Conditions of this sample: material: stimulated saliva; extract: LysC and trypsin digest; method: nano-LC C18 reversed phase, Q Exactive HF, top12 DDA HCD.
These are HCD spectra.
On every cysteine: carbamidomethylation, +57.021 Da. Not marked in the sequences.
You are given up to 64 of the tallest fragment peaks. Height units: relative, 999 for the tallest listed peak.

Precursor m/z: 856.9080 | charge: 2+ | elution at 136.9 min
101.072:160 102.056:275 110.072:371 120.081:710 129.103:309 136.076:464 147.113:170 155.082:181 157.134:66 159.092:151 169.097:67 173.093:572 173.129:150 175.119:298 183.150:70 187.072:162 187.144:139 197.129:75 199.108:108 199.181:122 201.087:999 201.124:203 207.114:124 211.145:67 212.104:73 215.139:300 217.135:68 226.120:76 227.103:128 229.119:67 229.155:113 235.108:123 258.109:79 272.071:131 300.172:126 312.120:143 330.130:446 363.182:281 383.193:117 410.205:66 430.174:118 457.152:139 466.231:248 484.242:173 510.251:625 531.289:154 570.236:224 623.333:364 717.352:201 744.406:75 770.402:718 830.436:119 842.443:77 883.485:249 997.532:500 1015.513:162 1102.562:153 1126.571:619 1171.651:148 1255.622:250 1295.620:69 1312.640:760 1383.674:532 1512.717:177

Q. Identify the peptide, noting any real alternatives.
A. AEEAGEENLFIFGMR - very high, 99%

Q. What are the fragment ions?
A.
175.119	y1
363.182	y3
510.251	y4
623.333	y5
770.402	y6
883.485	y7
997.532	y8
1126.571	y9
1255.622	y10
1312.640	y11
1383.674	y12
1512.717	y13
201.087	b2
330.130	b3
1295.620	y11-NH3
312.120	b3-H2O
173.093	a2
187.072	GE internal
258.109	EAG internal
102.056	imm E
120.081	imm F

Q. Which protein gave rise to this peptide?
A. Glycogen phosphorylase, liver form (PYGL, P06737), residues 701 to 715.

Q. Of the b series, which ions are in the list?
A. b2 and b3.